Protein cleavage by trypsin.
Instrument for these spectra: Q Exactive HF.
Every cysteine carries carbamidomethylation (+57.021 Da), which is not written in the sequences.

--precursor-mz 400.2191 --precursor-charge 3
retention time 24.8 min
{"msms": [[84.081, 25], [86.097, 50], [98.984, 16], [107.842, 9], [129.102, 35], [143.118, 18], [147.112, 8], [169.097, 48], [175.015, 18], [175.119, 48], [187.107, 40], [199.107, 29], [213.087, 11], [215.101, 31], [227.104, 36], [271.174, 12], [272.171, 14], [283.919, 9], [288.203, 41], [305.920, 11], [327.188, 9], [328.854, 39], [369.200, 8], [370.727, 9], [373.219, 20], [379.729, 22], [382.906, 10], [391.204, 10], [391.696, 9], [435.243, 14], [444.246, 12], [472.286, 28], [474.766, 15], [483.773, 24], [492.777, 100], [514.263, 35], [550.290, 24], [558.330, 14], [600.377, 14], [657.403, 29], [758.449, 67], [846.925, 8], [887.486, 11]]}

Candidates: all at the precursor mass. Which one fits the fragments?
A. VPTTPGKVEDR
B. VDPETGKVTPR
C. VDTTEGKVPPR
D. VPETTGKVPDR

B.

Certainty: 99%
Matched peaks: 492.777 (y9^2+); 758.449 (y7); 175.119 (y1); 187.107 (a2); 328.854 (y9^3+); 227.104 (int. PE); 215.101 (b2); 657.403 (y6); 199.107 (int. TP); 472.286 (y4); 84.081 (imm(K-NH3)); 550.290 (y10^2+); 483.773 (y9-H2O^2+); 379.729 (y7^2+); 373.219 (y3); 272.171 (y2); 600.377 (y5); 435.243 (y8-H2O^2+); 444.246 (y8^2+); 213.087 (int. DP); 887.486 (y8); 370.727 (y7-H2O^2+)